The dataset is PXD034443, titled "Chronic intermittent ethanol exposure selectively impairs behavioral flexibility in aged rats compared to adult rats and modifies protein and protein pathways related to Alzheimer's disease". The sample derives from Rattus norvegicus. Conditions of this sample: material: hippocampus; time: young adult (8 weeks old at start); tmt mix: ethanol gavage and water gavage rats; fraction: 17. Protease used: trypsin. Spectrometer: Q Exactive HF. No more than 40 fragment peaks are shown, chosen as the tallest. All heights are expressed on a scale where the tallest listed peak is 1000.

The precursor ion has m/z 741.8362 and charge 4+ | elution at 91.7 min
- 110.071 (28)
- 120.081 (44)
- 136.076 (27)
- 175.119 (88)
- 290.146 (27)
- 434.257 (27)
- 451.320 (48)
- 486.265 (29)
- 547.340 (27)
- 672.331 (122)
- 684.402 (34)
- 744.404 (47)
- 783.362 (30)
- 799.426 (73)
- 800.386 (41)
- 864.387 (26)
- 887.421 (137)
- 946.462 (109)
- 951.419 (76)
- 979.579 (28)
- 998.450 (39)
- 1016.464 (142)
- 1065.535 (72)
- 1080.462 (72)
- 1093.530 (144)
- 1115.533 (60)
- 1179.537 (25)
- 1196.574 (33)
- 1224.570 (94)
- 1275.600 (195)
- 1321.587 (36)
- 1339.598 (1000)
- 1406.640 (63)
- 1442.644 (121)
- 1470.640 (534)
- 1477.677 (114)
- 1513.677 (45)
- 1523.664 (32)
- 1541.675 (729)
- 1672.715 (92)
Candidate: (tmtpro)-ELHDM(ox)FMDMAMLVESQGEM(ox)IDR, 0.99
PTMs: a TMTpro tag on the N-terminus, oxidation on M5 and oxidation on M19 | Molecular formula: C117[13C]7H199N29[15N]2O42S5 | Precursor error: -0.4 ppm | Explained intensity: 96% | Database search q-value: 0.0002 | Measured neutral mass: 2963.316 Da
Matched peaks:
imm(H): 110.071
imm(F): 120.081
y1: 175.119
y2: 290.146
b1: 434.257
y4-CH4SO: 486.265
b2: 547.340
y6-CH4SO: 672.331
b3: 684.402
b4: 799.426
y7-CH4SO: 800.386
y7: 864.387
y8-CH4SO: 887.421
b5: 946.462
y8: 951.419
b14-H2O^2+: 998.450
y9-CH4SO: 1016.464
a6: 1065.535
y9: 1080.462
b6: 1093.530
y10-CH4SO: 1115.533
y10: 1179.537
a7: 1196.574
b7: 1224.570
b8-CH4SO: 1275.600
b8-H2O: 1321.587
b8: 1339.598
y12-NH3: 1406.640
a9: 1442.644
b9: 1470.640
y13-NH3: 1477.677
a10: 1513.677
b10-H2O: 1523.664
b10: 1541.675
b11: 1672.715